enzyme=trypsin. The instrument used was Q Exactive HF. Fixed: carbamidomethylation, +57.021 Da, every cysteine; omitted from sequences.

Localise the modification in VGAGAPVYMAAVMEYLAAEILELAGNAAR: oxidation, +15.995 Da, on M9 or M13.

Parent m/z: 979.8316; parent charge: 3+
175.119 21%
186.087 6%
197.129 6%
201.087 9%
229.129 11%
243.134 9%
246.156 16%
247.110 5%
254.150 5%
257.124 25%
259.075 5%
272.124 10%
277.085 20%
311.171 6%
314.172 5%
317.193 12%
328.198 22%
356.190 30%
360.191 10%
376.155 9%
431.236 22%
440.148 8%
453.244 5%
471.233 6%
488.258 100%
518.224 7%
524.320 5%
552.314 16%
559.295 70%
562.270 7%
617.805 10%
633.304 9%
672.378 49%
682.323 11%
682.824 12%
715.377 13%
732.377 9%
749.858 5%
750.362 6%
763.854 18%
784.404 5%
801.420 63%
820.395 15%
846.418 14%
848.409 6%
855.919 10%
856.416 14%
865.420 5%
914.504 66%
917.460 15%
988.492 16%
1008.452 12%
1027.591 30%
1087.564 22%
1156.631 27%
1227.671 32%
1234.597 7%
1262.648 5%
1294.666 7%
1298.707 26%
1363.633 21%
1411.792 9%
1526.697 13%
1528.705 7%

The site is M13: VGAGAPVYMAAVM(ox)EYLAAEILELAGNAAR. The signal assigned to b_10 at 917.460, b_11 at 988.492 and b_12 at 1087.564 is compatible with M13 and not with M9.

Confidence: 99%
Peak annotations:
| m/z | ion |
|---|---|
| 488.258 | y_5 |
| 559.295 | y_6 |
| 914.504 | y_9 |
| 801.420 | y_8 |
| 672.378 | y_7 |
| 1227.671 | y_12 |
| 356.190 | b_5 |
| 1027.591 | y_10 |
| 1156.631 | y_11 |
| 1298.707 | y_13 |
| 257.124 | int NAA |
| 1087.564 | b_12 |
| 328.198 | a_5 |
| 431.236 | y_4 |
| 1363.633 | b_14 |
| 175.119 | y_1 |
| 277.085 | int M(ox)E |
| 552.314 | b_7 |
| 988.492 | b_11 |
| 246.156 | y_2 |
| 917.460 | b_10 |
| 846.418 | b_9 |
| 1526.697 | b_15 |
| 715.377 | b_8 |
| 317.193 | y_3 |
| 229.129 | y_2-NH3 |
| 272.124 | int AAE |
| 360.191 | int PVY |
| 201.087 | int AE |
| 633.304 | int PVYMAA |
| 376.155 | int VM(ox)E |
| 1411.792 | y_14 |
| 243.134 | int EI |
| 440.148 | int M(ox)EY |
| 1234.597 | b_13 |
| 562.270 | int PVYMA |
| 197.129 | int PV |
| 471.233 | y_5-NH3 |
| 186.087 | int NA |
| 453.244 | b_6 |
| 314.172 | int AEI |
| 247.110 | int VM(ox) |
| 524.320 | a_7 |
| 259.075 | int M(ox)E-H2O |